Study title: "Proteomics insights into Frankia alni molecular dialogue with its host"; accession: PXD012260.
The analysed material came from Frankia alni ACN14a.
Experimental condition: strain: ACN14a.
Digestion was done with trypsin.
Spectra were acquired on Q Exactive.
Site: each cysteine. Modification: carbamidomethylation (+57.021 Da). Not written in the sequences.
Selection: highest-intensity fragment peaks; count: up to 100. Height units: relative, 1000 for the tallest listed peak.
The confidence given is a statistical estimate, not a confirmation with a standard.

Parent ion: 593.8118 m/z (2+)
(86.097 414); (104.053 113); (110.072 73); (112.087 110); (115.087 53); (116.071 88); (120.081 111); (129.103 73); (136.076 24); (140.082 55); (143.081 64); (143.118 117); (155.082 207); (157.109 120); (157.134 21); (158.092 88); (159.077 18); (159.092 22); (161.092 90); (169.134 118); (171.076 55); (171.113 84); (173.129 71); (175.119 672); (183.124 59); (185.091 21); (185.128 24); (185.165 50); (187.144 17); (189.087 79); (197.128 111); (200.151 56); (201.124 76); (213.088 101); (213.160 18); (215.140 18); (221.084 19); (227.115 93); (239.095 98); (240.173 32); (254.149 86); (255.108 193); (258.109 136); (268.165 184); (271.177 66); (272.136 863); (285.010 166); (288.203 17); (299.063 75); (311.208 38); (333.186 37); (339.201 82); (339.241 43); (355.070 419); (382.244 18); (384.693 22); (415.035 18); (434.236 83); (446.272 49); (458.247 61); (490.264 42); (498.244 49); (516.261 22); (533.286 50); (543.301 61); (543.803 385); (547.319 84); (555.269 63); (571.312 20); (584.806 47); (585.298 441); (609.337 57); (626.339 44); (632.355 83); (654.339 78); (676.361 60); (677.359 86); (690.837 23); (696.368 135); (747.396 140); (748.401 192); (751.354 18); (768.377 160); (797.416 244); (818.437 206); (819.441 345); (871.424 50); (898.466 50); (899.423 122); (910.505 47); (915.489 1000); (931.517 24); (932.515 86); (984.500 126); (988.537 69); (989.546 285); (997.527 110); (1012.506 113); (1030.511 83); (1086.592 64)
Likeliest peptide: RDPWVNMLR
ID confidence: very strong
Competing matches: none found
Calculated monoisotopic mass: 1185.6077 Da | Matched intensity: 47% | Cleavages seen: 8 of 8 | Organism: Frankia alni
Assignments:
- 86.097: imm L/I
- 104.053: imm M
- 112.087: imm R-17
- 157.109: y1-18
- 158.092: y1-17
- 159.092: imm W
- 175.119: y1
- 185.091: int(DP-28)
- 213.088: int(DP)
- 255.108: b2-17
- 271.177: y2-17
- 272.136: b2
- 288.203: y2
- 384.693: b6^2
- 458.247: y7^2
- 498.244: b8-17^2
- 516.261: y4-17
- 533.286: y4
- 555.269: b4
- 584.806: parent-18^2
- 585.298: parent-17^2
- 626.339: a5
- 632.355: y5
- 654.339: b5
- 751.354: b6-17
- 768.377: b6
- 818.437: y6
- 871.424: a7
- 898.466: y7-17
- 899.423: b7
- 915.489: y7
- 1012.506: b8
- 1030.511: y8